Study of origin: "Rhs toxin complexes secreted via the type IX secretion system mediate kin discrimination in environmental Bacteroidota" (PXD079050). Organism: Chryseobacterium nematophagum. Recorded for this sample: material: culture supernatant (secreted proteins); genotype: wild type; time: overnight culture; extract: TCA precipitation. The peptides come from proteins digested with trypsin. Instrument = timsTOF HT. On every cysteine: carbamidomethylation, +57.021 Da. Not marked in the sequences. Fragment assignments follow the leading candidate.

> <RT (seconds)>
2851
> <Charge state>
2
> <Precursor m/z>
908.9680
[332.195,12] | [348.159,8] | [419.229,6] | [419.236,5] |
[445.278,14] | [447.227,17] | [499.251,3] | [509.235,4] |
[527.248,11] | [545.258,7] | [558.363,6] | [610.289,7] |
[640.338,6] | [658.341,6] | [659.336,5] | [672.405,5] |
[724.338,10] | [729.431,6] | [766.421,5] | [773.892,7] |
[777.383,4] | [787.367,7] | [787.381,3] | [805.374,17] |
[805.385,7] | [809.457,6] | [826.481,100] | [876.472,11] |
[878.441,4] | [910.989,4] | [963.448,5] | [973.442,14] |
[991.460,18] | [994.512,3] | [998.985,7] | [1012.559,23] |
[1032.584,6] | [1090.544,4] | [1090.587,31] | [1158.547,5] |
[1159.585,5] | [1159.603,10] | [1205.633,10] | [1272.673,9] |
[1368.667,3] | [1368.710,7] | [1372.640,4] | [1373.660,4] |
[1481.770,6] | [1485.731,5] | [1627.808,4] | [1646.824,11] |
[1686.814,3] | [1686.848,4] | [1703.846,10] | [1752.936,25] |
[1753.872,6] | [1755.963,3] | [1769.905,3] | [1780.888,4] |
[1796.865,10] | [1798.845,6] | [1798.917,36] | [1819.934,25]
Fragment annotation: {"y3": 332.20, "y4": 445.28, "y5": 558.36, "y6": 672.41, "y7": 729.43, "y8": 826.48, "y9": 1012.56, "y10": 1159.59, "y11": 1272.67, "y15": 1646.82, "y16": 1703.85, "b6": 545.26, "b7": 658.34, "b8": 805.37, "b9": 991.46, "b14": 1485.73, "y8-NH3": 809.46, "y14-CH4SO": 1481.77, "y16-NH3": 1686.81, "b6-H2O": 527.25, "b7-H2O": 640.34, "b8-H2O": 787.37, "b9-H2O": 973.44, "a8": 777.38}
Rank 1: LGTGSELM[Oxidation]WPGNIIQGK
Confidence: 99%
Mods: oxidation on M8; Calculated mass: 1815.9189 Da; Matched intensity: 48%; Backbone bonds with an ion: 11 of 16; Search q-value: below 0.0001; Protein: Thiol-activated cytolysin (D1631_06400, A0A3M7L8Z7); Protein's organism: Chryseobacterium nematophagum; Observed mass: 1815.921 Da; Residues whose order the peaks leave open: T3-E6, Q15-K17
Probable co-eluting peptide: TM[Oxidation]VVYNPDITNYIVR, charge 2, m/z 907.46; its peaks: b3 348.16, b4 447.23, b5 610.29, b6 724.34, y9 1090.59